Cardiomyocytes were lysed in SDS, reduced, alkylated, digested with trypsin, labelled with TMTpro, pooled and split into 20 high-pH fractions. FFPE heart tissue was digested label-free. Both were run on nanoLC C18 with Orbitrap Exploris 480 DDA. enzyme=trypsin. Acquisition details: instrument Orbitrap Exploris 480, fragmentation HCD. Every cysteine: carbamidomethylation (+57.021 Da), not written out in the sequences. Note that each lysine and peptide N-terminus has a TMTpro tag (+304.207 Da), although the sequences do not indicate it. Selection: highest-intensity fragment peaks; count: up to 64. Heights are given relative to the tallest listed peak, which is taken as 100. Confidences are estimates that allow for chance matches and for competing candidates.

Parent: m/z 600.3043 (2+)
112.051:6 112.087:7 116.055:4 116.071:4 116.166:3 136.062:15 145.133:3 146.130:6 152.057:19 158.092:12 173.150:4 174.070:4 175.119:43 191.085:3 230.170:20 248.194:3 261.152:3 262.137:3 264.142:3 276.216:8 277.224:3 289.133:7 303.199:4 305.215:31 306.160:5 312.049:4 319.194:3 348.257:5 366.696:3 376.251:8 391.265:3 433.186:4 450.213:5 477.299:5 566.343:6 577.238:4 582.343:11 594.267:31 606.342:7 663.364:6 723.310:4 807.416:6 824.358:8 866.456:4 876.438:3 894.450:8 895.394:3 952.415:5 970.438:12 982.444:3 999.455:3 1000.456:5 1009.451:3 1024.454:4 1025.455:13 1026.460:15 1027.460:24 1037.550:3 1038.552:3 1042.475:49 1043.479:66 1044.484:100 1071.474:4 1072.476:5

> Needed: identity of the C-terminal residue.
R, that is, arginine.

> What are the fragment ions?
175.119	y1+ +R
306.160	y2+ +M
450.213	y4+ +GS
594.267	y6+ +GS
723.310	y7+ +E
824.358	y8+ +T
376.251	b1+ +A
477.299	b2+ +T
606.342	b3+ +E
663.364	b4+ +G
807.416	b6+ +SG
894.450	b7+ +S
158.092	y1-NH3+
289.133	y2-NH3+
433.186	y4-NH3+
577.238	y6-NH3+
876.438	b7-H2O+
348.257	a1+
866.456	a7+
112.087	R-NH3 immonium
305.215	whole tag

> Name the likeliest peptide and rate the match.
ATEGSGSMR
Confidence in the match: 99%

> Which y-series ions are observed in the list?
y1, y2, y4, y6, y7 and y8.